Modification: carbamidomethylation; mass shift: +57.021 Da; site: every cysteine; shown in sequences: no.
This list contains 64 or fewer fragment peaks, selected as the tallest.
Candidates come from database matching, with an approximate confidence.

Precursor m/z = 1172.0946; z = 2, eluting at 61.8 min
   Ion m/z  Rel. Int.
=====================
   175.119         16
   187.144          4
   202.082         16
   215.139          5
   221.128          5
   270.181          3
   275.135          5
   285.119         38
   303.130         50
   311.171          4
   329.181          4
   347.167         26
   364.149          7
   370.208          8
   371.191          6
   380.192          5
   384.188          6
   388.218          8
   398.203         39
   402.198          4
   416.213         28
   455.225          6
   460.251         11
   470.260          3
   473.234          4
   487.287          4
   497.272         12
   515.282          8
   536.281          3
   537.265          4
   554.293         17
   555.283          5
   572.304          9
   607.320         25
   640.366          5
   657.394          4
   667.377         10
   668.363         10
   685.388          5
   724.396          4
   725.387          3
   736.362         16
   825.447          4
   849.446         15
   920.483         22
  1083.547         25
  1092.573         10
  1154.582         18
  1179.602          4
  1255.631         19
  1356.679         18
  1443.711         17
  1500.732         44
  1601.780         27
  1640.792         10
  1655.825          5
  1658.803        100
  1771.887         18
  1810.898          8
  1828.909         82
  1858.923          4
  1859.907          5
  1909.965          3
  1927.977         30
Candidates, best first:
1) SNTIVGLGTGSTTAYALEFIGDR 99%
Mods: none
Calculated mass: 2342.1754 Da
Precursor mass error: -0.3 ppm
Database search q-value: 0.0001
From protein: Ribose-5-phosphate isomerase A (rpiA, Q55766)
Position in protein: 24-46
Marked peaks: [(175.119, "y1"), (187.144, "internal-TI-CO"), (202.082, "b2"), (215.139, "internal-TI"), (270.181, "internal-IVG"), (275.135, "a3"), (285.119, "b3-H2O"), (303.130, "b3"), (311.171, "internal-NTI-H2O"), (329.181, "internal-NTI"), (347.167, "y3"), (388.218, "a4"), (398.203, "b4-H2O"), (416.213, "b4"), (460.251, "y4"), (487.287, "a5"), (497.272, "b5-H2O"), (515.282, "b5"), (554.293, "b6-H2O"), (572.304, "b6"), (607.320, "y5"), (657.394, "a7"), (667.377, "b7-H2O"), (668.363, "b7-NH3"), (685.388, "b7"), (724.396, "b8-H2O"), (725.387, "b8-NH3"), (736.362, "y6"), (825.447, "b9-H2O"), (849.446, "y7"), (920.483, "y8"), (1083.547, "y9"), (1154.582, "y10"), (1255.631, "y11"), (1356.679, "y12"), (1443.711, "y13"), (1500.732, "y14"), (1601.780, "y15"), (1640.792, "y16-H2O"), (1658.803, "y16"), (1771.887, "y17"), (1810.898, "y18-H2O"), (1828.909, "y18"), (1909.965, "y19-H2O"), (1927.977, "y19")]

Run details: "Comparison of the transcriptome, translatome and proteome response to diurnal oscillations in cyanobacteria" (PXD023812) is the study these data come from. Species sampled: Synechocystis sp. PCC 6803 substr. GT-I. The study asks why oscillating transcription under day-night cycles does not translate into oscillating protein levels in cyanobacteria. Synechocystis sp. PCC 6803 was grown in a turbidostat photobioreactor under an artificial sinusoidal day-night light regime and sampled at five diurnal time points in duplicate. The runs are the shotgun proteomics layer of a transcriptome, translatome and proteome comparison. Conditions of this sample: strain: PCC 6803 substrain GT-I; material: cells; medium: BG-11; setting: turbidostat photobioreactor, artificial day-night light regime, 7% CO2. Proteins were proteolysed with trypsin. The mass spectrometer used was Q Exactive HF, with HCD as the fragmentation method.